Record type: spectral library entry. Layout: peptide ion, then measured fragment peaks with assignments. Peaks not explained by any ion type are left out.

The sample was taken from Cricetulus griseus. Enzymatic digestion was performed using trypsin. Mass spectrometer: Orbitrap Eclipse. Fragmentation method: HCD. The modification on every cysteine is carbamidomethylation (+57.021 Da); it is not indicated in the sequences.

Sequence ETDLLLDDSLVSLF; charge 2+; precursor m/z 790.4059
[
166.09 57 y1
173.13 100 SL-CO internal
201.12 77 SL internal
213.09 9 b2-H2O
227.18 13 LL internal
231.10 11 b2
279.17 46 y2
328.11 20 b3-H2O
330.16 11 TDL internal
346.12 34 b3
366.20 23 y3
441.20 64 b4-H2O
459.21 48 b4
554.28 57 b5-H2O
572.29 50 b5
667.36 21 b6-H2O
685.37 40 b6
800.40 14 b7
984.45 53 b9-H2O
1002.46 49 b9
1097.54 34 b10-H2O
1115.55 16 b10
]
Estimated confidence: secure, 99%